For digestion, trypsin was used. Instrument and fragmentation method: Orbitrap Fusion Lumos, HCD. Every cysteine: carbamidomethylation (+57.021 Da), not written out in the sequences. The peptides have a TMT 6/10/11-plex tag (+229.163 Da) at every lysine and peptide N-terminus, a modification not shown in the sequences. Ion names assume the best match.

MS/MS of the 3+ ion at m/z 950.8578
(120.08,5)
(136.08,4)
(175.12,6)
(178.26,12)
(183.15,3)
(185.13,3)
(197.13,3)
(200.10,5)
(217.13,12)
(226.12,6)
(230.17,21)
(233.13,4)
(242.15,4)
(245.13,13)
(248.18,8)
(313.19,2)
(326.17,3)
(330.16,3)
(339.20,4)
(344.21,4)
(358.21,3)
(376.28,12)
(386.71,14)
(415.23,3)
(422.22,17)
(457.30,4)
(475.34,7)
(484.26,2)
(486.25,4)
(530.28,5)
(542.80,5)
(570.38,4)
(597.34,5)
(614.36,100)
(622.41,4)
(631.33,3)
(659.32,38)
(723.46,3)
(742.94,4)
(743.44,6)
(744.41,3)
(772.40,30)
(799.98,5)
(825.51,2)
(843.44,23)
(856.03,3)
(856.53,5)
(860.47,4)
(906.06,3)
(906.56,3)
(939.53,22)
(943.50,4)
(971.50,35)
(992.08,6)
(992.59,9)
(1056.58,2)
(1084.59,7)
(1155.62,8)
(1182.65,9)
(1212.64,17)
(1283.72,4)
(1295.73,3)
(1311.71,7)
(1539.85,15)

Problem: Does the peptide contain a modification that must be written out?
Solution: No modifications to list.

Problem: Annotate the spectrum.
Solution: y1 = 175.12, y5 = 614.36, y8 = 939.53, y11 = 1182.65, y12 = 1295.73, y14 = 1539.85, b2 = 344.21, b4 = 530.28, b5 = 659.32, b6 = 772.40, b7 = 843.44, b8 = 971.50, b9 = 1084.59, b10 = 1155.62, b11 = 1212.64, b12 = 1311.71, y5-NH3 = 597.34, a5 = 631.33, a6 = 744.41, a8 = 943.50, a12 = 1283.72, internal-LA = 185.13, internal-VP = 197.13, internal-AQ = 200.10, internal-PF-CO = 217.13, internal-PQ = 226.12, internal-QL = 242.15, internal-PF = 245.13, internal-LAQ = 313.19, internal-PLD = 326.17, internal-PQL = 339.20, internal-PFL = 358.21, internal-PFLG = 415.23, F immonium = 120.08, intact tag = 230.17

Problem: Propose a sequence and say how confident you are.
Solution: GGGEELAQLAGVPFLGSVPLDPQLTR
Probability: 0.99

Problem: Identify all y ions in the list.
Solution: y1, y5, y8, y11, y12 and y14.

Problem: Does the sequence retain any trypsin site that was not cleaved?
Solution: There are none.